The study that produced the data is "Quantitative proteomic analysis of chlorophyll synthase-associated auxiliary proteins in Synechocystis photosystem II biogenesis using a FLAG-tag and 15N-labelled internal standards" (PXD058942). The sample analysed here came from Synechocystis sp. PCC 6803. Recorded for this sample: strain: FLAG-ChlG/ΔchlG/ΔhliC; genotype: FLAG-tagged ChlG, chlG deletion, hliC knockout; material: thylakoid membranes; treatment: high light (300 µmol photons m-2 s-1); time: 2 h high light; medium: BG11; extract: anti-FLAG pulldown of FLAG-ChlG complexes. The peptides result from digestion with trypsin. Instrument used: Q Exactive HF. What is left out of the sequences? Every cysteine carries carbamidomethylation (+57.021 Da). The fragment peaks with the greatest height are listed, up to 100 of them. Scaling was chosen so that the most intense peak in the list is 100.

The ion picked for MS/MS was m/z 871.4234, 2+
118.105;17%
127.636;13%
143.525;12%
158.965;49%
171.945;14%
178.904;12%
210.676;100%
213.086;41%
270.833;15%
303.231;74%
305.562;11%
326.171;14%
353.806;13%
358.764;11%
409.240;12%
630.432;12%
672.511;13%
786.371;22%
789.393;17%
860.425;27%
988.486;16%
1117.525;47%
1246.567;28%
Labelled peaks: 326.171 [LPD internal], 786.371 [y13(2+)], 789.393 [y6], 860.425 [y7], 988.486 [y8], 1117.525 [y9], 1246.567 [y10]
Peptide matches: {"GLPDLEEQAGEWLER": "fairly confident, 90%"}
Molecular formula: C76H116N20O27 | Calculated mass: 1740.8319 Da | Error: +0.2 ppm | Share of listed intensity explained: 29% | Species: Synechocystis sp. | Observed mass: 1740.832 Da